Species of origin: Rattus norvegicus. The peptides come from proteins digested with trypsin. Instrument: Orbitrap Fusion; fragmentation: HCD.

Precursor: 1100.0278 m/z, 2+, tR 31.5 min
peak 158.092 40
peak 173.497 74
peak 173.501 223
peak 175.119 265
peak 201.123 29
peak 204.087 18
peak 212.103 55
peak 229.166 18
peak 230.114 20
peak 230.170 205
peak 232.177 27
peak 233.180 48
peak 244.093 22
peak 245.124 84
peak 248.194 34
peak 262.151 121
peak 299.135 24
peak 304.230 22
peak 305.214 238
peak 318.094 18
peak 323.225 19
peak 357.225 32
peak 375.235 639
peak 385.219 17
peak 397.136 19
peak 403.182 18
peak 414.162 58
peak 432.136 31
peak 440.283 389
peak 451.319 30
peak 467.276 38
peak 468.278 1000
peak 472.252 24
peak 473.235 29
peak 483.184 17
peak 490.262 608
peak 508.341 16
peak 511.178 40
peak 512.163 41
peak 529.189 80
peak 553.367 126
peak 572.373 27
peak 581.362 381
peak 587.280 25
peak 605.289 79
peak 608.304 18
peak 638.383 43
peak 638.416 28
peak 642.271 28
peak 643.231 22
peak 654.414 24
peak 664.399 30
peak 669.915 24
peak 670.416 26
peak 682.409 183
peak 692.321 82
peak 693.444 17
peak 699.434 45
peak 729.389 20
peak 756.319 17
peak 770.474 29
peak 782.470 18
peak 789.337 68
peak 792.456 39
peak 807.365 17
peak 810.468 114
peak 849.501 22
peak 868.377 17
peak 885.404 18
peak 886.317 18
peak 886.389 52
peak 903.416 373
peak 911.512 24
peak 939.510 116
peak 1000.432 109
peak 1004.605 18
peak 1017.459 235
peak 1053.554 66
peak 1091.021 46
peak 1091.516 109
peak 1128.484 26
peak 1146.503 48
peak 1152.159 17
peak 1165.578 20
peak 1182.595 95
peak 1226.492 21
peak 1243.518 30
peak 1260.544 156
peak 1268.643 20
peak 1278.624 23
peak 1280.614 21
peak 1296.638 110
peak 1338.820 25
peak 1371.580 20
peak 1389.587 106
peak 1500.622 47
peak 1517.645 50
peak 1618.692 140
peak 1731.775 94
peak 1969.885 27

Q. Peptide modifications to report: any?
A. Affirmative: a TMTpro tag on the N-terminus.

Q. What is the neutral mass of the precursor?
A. In daltons, 2198.041, from (m/z − 1.00728) × 2.

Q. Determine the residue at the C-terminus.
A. Arginine [R].

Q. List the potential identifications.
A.
1. (+304.21)-YITQENENPNSDDISR (almost certain)

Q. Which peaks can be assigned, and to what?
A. 158.092 (y1-NH3), 175.119 (y1), 201.123 (int IS), 212.103 (int NP), 230.114 (int TQ), 244.093 (int EN), 245.124 (y2-NH3), 262.151 (y2), 299.135 (int PNS), 305.214 (intact tag), 318.094 (int SDD), 357.225 (y3-H2O), 375.235 (y3), 414.162 (int PNSD), 432.136 (int NSDD), 440.283 (a1), 468.278 (b1), 472.252 (y4-H2O), 473.235 (y4-NH3), 490.262 (y4), 529.189 (int PNSDD), 553.367 (a2), 581.362 (b2), 587.280 (y5-H2O), 605.289 (y5), 642.271 (int PNSDDI), 654.414 (a3), 664.399 (b3-H2O), 682.409 (b3), 692.321 (y6), 782.470 (a4), 789.337 (y7-NH3), 792.456 (b4-H2O), 810.468 (b4), 885.404 (y8-H2O), 886.389 (y8-NH3), 903.416 (y8), 911.512 (a5), 939.510 (b5), 1000.432 (y9-NH3), 1017.459 (y9), 1053.554 (b6), 1091.021 (precursor-H2O++), 1091.516 (precursor-NH3++), 1128.484 (y10-H2O), 1146.503 (y10), 1165.578 (b7-NH3), 1182.595 (b7), 1243.518 (y11-NH3), 1260.544 (y11), 1268.643 (a8), 1278.624 (b8-H2O), 1296.638 (b8), 1371.580 (y12-H2O), 1389.587 (y12), 1500.622 (y13-NH3), 1517.645 (y13), 1618.692 (y14), 1731.775 (y15)

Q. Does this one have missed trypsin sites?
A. Zero.

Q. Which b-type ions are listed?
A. b1, b2, b3, b4, b5, b6, b7 and b8.